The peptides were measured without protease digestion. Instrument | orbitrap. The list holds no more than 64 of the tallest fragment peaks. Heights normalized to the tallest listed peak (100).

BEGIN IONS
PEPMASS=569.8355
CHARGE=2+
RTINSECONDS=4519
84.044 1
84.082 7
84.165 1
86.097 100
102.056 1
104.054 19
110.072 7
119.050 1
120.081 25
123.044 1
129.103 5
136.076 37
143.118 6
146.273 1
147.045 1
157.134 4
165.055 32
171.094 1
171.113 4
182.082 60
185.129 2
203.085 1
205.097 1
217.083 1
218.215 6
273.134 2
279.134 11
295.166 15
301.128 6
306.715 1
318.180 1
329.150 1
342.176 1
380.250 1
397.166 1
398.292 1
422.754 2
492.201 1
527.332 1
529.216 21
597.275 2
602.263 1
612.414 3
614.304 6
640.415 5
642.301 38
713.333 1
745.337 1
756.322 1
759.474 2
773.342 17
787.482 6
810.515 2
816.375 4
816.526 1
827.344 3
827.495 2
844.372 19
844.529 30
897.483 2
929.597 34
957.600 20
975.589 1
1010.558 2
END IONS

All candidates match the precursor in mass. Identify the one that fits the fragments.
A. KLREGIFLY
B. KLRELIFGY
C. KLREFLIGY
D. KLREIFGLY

D (KLREIFGLY). Series b and y, matched ions: 8 for A, 7 for B, 7 for C and 10 for D.

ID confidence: almost certain
Assigned peaks:
84.044: Imm-E-H2O
84.082: Imm-K-NH3
86.097: Imm-L/I
102.056: Imm-E
120.081: Imm-F
136.076: Imm-Y
143.118: int GL-CO
171.113: int GL
182.082: y1
205.097: int FG
295.166: y2
318.180: int IFG
398.292: b3
422.754: b7++
527.332: b4
640.415: b5
787.482: b6
897.483: y7
929.597: a8
957.600: b8
1010.558: y8